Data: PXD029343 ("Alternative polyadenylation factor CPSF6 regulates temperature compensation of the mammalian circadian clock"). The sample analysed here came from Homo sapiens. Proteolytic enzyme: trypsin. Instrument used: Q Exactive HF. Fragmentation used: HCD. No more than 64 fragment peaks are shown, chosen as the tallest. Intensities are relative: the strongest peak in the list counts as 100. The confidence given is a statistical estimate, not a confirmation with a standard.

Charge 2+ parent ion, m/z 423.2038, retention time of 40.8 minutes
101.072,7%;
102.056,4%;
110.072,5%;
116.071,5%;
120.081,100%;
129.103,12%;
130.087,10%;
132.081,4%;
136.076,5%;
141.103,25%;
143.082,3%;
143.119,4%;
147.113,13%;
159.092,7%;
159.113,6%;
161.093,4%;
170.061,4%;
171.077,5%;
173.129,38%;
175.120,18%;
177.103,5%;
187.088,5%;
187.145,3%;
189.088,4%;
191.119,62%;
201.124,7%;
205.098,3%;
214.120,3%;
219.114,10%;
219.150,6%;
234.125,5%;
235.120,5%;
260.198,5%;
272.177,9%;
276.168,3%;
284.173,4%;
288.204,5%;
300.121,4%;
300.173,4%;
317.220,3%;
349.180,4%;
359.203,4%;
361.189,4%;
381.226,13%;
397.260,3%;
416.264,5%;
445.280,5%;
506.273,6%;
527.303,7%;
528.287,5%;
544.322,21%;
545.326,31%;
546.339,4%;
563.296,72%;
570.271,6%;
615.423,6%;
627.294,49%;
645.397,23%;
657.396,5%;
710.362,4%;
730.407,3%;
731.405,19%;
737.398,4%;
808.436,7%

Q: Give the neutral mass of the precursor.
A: Multiplying (m/z − 1.00728) by 2 gives a neutral mass of 844.393 Da.

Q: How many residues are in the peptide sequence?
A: Length: 7 residues.

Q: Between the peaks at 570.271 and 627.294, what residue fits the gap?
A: That is a gap of 57.023, so it matches glycine (G) (residue mass 57.021).

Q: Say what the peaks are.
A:
175.120: y1 +R
276.168: y2 +T
570.271: y4 +FM[Oxidation]
627.294: y5 +G
219.114: b2 +AF
359.203: y3-CH4SO
506.273: y4-CH4SO
563.296: y5-CH4SO
710.362: y6-CH4SO
191.119: a2
120.081: immonium F

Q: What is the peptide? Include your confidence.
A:
#1 AFGFM[Oxidation]TR - 98%

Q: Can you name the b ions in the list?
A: b2.

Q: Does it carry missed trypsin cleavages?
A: No missed cleavages.

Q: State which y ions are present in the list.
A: y1, y2, y4 and y5.

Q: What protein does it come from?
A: Pterin-4-alpha-carbinolamine dehydratase (PCBD1, P61457), residues 46 to 52.